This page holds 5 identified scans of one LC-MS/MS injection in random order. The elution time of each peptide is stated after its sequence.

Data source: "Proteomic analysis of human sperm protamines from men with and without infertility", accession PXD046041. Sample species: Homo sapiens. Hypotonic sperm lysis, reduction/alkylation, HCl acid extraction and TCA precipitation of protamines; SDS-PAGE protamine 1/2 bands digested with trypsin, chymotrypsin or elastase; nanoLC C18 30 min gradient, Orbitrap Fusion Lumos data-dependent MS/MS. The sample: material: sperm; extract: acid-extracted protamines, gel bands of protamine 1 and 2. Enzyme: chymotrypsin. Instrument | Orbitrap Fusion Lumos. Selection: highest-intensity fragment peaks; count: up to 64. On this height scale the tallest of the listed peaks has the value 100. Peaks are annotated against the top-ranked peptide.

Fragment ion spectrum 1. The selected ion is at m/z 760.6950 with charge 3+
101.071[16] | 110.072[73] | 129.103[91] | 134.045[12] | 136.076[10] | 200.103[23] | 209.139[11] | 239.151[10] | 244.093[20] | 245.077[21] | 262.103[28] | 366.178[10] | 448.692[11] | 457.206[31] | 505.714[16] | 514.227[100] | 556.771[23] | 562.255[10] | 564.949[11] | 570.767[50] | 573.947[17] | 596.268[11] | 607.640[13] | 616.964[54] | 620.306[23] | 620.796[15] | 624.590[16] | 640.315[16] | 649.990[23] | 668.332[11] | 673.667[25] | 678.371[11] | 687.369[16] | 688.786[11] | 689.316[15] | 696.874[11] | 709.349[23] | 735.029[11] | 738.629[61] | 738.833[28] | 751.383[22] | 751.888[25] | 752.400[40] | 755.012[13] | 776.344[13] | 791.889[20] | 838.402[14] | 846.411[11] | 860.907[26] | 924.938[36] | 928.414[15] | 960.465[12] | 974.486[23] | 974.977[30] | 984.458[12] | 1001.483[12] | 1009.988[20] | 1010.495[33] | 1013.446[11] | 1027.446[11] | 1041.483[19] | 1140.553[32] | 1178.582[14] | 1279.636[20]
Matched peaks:
101.071	immonium Q
110.072	immonium H
134.045	y1
200.103	internal-AQ
239.151	b2-H2O
244.093	y2-H2O
245.077	y2-NH3
262.103	y2
366.178	internal-HEV
448.692	b8-NH3 2+
457.206	b8 2+
505.714	b9-NH3 2+
514.227	b9 2+
562.255	b10-NH3 2+
570.767	b10 2+
620.306	b11 2+
668.332	b12-NH3 2+
689.316	b6
755.012	precursor-NH3 3+
776.344	b7
791.889	b14 2+
860.907	y15 2+
924.938	b16 2+
974.486	b17 2+
1001.483	b18-NH3 2+
1009.988	b18 2+
1010.495	b18 2+ isotope
1027.446	b9
1041.483	y9
1140.553	y10
Hits:
1) KQESSESHNIVITEHEVAQD, confident
tR = 15.9 min

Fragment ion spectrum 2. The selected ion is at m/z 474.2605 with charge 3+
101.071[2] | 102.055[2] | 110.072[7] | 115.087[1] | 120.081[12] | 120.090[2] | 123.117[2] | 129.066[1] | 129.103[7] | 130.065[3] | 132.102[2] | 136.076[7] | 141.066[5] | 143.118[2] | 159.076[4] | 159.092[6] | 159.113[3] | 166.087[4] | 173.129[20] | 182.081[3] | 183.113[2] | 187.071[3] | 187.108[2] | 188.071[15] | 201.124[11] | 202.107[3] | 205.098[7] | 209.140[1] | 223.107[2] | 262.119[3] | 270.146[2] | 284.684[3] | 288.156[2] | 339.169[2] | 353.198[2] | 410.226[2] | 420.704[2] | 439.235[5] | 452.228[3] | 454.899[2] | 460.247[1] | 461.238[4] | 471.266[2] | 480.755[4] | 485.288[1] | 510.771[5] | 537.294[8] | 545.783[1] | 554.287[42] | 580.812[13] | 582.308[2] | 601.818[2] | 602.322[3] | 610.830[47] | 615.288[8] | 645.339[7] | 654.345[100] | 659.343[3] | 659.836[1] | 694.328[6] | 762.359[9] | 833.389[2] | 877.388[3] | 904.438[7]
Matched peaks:
120.081	immonium F
159.113	internal-SV-CO
166.087	y1
173.129	a2
183.113	b2-H2O
187.108	internal-SV
201.124	b2
205.098	y2-H2O
223.107	y2
270.146	internal-SIS-H2O
288.156	internal-SIS
452.228	y10-H2O 2+
461.238	y10 2+
510.771	y11 2+
554.287	y12 2+
602.322	y13-NH3 2+
610.830	y13 2+
645.339	y14-H2O 2+
654.345	y14 2+
694.328	y8
904.438	y10-NH3
Hits:
1) ISISVARGGGRGSGF, confident
tR = 17.6 min

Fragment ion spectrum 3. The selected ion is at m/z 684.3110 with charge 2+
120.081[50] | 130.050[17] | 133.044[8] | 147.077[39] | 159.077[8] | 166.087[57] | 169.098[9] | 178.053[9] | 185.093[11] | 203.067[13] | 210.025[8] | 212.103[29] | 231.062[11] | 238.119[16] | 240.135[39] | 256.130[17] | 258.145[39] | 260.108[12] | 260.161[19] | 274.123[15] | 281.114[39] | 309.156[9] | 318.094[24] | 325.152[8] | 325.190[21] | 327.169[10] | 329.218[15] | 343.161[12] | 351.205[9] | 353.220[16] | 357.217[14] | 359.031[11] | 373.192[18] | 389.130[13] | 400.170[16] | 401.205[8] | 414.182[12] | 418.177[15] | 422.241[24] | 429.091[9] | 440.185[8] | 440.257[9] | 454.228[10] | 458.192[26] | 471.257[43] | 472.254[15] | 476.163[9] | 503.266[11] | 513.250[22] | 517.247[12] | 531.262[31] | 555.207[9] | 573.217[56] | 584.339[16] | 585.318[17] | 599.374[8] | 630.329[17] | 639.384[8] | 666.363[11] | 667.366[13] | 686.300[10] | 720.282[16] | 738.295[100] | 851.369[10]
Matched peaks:
120.081	immonium F
133.044	immonium C(cam)
166.087	y1
169.098	b2-H2O
238.119	internal-PSA-H2O
240.135	b3-H2O
256.130	internal-PSA
258.145	b3
281.114	y2
318.094	internal-SDD
329.218	a4
343.161	internal-PSAS
357.217	b4
373.192	internal-VC(+57.02)L
389.130	internal-ASDD
418.177	internal-SAVC(+57.02)
458.192	internal-PSASD
517.247	b5
573.217	internal-PSASDD
630.329	b6
720.282	y7-H2O
738.295	y7
Hits:
1) VSAVC(+57.02)LPSASDDF, confident
tR = 23.0 min

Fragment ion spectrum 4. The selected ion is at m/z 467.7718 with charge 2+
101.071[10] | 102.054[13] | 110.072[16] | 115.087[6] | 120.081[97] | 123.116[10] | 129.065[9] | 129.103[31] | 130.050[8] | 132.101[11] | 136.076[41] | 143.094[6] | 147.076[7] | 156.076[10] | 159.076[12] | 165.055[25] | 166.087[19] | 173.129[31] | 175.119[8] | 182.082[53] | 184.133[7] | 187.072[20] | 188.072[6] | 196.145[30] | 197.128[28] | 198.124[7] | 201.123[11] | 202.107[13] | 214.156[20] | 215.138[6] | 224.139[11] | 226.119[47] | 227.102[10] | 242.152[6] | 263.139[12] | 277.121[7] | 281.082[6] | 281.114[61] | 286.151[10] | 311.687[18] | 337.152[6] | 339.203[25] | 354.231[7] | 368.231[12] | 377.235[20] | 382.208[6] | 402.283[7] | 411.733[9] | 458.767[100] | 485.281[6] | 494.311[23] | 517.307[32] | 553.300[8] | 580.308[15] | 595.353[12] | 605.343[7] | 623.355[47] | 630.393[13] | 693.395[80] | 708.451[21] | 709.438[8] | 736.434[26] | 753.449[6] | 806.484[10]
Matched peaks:
101.071	a1
102.054	immonium E
136.076	immonium Y
182.082	y1
214.156	a2
224.139	b2-H2O
242.152	b2
311.687	b5-H2O 2+
368.231	b6-H2O 2+
377.235	b6 2+
458.767	precursor-H2O 2+
494.311	b4-NH3
580.308	y4
623.355	b5-NH3
693.395	y5
736.434	b6-NH3
753.449	b6
806.484	y6
Hits:
1) QILRELY, confident
tR = 20.8 min

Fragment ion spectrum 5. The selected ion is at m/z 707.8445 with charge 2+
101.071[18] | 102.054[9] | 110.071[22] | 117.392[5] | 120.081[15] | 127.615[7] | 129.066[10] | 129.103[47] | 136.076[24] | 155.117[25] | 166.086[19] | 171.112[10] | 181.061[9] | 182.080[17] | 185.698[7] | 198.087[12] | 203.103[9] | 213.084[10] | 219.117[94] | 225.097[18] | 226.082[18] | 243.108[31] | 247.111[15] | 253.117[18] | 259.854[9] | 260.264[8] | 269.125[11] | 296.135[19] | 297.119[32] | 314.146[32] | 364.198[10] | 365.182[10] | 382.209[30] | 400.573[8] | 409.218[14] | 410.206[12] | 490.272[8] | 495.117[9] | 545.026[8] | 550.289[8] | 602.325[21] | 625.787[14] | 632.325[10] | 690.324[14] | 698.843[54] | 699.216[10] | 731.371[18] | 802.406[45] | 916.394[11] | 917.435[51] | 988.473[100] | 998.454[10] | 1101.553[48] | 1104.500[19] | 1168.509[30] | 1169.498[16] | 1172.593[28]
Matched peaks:
101.071	a1
102.054	immonium E
225.097	b2-H2O
226.082	b2-NH3
243.108	b2
296.135	b3-H2O
297.119	b3-NH3
314.146	b3
409.218	b4-H2O
410.206	b4-NH3
602.325	y5
698.843	precursor-H2O 2+
731.371	y6
802.406	y7
917.435	y8
988.473	y9
1101.553	y10
1172.593	y11
Hits:
1) QNAIADAEQRGEL, probable
tR = 19.3 min